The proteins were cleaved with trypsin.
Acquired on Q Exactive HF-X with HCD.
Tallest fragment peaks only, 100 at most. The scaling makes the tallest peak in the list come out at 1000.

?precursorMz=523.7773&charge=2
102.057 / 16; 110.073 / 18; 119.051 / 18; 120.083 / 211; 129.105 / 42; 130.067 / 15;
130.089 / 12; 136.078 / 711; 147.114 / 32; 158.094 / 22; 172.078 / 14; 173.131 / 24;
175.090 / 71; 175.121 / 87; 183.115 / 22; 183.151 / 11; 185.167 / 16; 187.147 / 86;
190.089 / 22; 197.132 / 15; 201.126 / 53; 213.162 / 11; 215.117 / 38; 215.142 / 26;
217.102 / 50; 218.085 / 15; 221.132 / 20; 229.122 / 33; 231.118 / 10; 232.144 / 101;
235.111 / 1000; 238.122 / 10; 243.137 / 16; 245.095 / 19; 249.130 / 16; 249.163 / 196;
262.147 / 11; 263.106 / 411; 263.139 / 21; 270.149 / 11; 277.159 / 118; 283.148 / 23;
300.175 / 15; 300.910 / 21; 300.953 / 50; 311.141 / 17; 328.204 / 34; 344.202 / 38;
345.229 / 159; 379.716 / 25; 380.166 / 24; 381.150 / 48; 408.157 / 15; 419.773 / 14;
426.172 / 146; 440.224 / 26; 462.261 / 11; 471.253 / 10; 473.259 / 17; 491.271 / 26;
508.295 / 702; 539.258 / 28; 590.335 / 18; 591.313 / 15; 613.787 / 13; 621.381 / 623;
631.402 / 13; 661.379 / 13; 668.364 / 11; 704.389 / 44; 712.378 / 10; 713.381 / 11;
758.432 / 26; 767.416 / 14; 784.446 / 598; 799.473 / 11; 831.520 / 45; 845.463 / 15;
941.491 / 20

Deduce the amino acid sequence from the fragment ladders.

Precursor (2+) at m/z 523.7773: neutral mass 1045.540 Da.

From the C-terminus, the y series, with water plus one proton (19.018) as its origin:
y1 175.121: +156.103 = R
y2 232.144: +57.023 = G
y3 345.229: +113.085 = L/I
y4 508.295: +163.066 = Y
y5 621.381: +113.086 = L/I
y6 784.446: +163.065 = Y
MH+ minus the last y ion: 262.10 = possibly D + F (order not shown)

b ions read from the N-terminal end; the starting point is a proton (1.007):
b2 263.106: +262.099 = possibly D + F, or M + M (order not shown)
b3 426.172: +163.066 = Y
b4 539.258: +113.086 = L/I

Combined: (262.099 Da)YLYLGR. These steps give only the mass of each gap. Any L could be I.

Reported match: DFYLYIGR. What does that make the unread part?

Gap 262.099 -> DF (262.095)
Peptide mass: 1045.523 Da (calculated).

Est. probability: 0.99
Fragment ions: [(120.083, "immonium F"), (136.078, "immonium Y"), (158.094, "y_1-NH3"), (175.121, "y_1"), (215.117, "y_2-NH3"), (232.144, "y_2"), (235.111, "a_2"), (245.095, "b_2-H2O"), (249.163, "int YL-CO"), (263.106, "b_2"), (277.159, "int YL"), (283.148, "int FY-CO"), (311.141, "int FY"), (328.204, "y_3-NH3"), (345.229, "y_3"), (408.157, "b_3-H2O"), (426.172, "b_3"), (440.224, "int YLY"), (491.271, "y_4-NH3"), (508.295, "y_4"), (539.258, "b_4"), (621.381, "y_5"), (767.416, "y_6-NH3"), (784.446, "y_6")]